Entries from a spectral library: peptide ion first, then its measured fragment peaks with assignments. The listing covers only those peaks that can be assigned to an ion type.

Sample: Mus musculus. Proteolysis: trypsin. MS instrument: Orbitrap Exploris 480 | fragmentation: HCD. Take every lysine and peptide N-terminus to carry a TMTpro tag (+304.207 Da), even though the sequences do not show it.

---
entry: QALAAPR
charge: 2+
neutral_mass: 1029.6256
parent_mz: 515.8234
mz: [158.093, 175.120, 255.147, 256.167, 272.174, 305.216, 326.184, 343.212, 405.281, 414.249, 433.276, 504.313, 527.333, 589.404, 598.370, 617.398, 688.436, 759.474]
relInt: [13.3, 30.8, 100.0, 7.7, 45.6, 12.4, 16.0, 17.0, 8.4, 15.0, 30.6, 56.0, 12.0, 7.3, 30.3, 59.3, 72.4, 40.6]
assignment: ["y1-17", "y1", "y2-17", "internal-ALA", "y2", "tag ion", "y3-17", "y3", "a1", "y4", "b1", "b2", "y5", "a3", "y6", "b3", "b4", "b5"]
Conf.: 99%